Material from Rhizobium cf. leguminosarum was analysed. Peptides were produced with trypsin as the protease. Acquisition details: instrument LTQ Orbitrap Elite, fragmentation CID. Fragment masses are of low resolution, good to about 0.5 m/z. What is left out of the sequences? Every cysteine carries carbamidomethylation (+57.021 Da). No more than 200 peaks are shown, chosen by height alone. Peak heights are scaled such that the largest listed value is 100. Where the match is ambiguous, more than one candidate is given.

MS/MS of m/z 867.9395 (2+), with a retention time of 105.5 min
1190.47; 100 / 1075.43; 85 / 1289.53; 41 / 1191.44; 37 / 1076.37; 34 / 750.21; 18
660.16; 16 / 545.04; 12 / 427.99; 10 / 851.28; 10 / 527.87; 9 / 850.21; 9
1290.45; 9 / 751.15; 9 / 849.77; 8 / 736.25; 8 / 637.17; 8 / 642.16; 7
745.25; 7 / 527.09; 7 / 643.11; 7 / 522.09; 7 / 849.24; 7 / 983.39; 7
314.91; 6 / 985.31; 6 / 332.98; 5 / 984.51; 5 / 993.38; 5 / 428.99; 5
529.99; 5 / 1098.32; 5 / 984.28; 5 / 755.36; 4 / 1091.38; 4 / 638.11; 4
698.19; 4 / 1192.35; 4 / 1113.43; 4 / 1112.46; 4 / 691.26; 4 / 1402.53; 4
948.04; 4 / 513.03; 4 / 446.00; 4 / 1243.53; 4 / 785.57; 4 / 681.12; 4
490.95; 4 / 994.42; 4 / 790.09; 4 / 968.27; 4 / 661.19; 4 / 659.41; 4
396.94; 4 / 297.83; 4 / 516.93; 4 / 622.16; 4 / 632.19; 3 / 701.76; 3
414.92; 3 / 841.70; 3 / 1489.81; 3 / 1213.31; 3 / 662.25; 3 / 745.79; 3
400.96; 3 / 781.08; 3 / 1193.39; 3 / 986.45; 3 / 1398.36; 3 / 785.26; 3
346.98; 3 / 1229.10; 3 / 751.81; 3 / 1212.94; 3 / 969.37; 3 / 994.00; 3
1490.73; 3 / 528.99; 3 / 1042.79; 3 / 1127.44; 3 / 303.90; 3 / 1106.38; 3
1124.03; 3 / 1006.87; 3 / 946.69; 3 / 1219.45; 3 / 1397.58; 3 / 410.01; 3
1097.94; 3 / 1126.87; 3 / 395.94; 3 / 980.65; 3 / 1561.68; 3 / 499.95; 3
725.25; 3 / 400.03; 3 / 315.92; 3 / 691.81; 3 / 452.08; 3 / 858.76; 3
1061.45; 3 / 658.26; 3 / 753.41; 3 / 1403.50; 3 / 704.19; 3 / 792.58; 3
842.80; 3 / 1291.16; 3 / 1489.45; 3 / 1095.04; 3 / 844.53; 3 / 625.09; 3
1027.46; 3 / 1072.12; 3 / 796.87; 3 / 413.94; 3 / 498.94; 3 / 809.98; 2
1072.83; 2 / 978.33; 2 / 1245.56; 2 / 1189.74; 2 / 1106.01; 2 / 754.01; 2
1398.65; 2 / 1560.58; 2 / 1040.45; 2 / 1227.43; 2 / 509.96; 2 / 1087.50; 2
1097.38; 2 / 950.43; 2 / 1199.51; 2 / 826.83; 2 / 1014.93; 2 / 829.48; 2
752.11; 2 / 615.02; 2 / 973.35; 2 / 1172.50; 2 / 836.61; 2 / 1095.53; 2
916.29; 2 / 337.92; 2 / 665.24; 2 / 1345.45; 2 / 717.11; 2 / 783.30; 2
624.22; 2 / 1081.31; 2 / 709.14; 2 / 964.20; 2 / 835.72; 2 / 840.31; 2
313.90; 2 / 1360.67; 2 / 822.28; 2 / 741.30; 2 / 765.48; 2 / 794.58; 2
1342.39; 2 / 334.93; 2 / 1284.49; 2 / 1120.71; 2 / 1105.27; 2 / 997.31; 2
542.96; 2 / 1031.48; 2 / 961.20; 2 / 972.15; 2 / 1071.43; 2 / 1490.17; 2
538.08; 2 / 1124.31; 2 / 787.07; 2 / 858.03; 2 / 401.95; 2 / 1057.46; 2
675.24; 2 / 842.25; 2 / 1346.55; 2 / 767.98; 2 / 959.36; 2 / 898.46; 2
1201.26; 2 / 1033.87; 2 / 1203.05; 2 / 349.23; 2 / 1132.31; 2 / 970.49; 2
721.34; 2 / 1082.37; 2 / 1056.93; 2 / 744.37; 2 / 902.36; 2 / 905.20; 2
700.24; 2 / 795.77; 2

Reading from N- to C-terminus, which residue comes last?
Arginine, written R.

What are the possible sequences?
{"MNSLVDPDIIDALYR": 0.90, "M(ox)NALVDPDIIDALYR": 0.05}
The fragments do not clearly separate these candidates.

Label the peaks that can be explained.
1190.47 is y10 | 1075.43 is y9 | 1289.53 is y11 | 1191.44 is y10 iso1 | 1076.37 is y9 iso1 | 750.21 is y6 | 660.16 is b6 | 545.04 is b5 | 427.99 is b4-18 | 1290.45 is y11 iso1 | 751.15 is y6 iso1 | 736.25 is y13-18(2+) | 637.17 is y5 | 642.16 is b6-18 | 527.09 is b5-18 | 522.09 is y4 | 985.31 is b9 | 332.98 is b3 | 1098.32 is b10 | 446.00 is b4 | 968.27 is b9-17 | 661.19 is b6 iso1 | 632.19 is a6 | 986.45 is b9 iso1 | 1397.58 is b13 | 1561.68 is b14 iso1 | 1560.58 is b14 | 1172.50 is y10-18 | 1284.49 is b12

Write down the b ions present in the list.
b3, b4, b5, b6, b9, b10, b12, b13 and b14.